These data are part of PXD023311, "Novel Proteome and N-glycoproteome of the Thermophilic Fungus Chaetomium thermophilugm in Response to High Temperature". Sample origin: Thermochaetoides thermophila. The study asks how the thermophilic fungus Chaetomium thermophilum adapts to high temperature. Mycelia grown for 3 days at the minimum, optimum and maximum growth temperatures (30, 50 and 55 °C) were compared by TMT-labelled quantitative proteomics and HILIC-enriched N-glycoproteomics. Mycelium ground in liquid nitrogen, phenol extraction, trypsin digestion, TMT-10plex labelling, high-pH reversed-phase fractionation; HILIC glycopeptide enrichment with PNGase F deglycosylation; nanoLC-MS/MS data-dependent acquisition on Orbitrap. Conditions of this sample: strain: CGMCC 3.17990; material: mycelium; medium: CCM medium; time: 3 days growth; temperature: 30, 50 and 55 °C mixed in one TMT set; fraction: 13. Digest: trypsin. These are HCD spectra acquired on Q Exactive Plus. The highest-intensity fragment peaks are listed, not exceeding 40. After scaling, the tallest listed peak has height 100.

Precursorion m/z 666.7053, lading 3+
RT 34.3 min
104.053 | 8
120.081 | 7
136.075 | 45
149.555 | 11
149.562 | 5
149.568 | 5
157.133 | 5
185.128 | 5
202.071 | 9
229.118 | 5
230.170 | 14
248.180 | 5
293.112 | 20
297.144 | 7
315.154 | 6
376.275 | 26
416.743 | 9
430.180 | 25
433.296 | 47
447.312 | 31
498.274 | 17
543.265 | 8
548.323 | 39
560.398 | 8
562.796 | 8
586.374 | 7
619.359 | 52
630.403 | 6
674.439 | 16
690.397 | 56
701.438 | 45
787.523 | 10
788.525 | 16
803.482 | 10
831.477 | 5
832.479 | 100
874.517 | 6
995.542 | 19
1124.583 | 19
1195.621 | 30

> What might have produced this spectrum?
1) [+229.1629]-LSLSAMYEAIAADGK[+229.1629] 99%

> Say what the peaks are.
y1+ +K[+229.1629] (376.275), y2+ +G (433.296), y3+ +D (548.323), y4+ +A (619.359), y5+ +A (690.397), y6+ +I (803.482), y7+ +A (874.517), b4+ (630.403), b5+ +A (701.438), b6+ +M (832.479), b7+ +Y (995.542), b8+ +E (1124.583), b9+ +A (1195.621), internal AI-CO (157.133), internal AI (185.128), internal YE (293.112), immonium M (104.053), immonium Y (136.075), whole tag (230.170)

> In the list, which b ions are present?
b4, b5, b6, b7, b8 and b9.

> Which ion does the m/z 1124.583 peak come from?
The peak at m/z 1124.583 comes from b8+, that is, the first 8 residues (LSLSAMYE), charge 1+.

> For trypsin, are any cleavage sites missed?
Zero missed sites.

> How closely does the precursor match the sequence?
The calculated m/z is 666.7042, so the error is +1.6 ppm.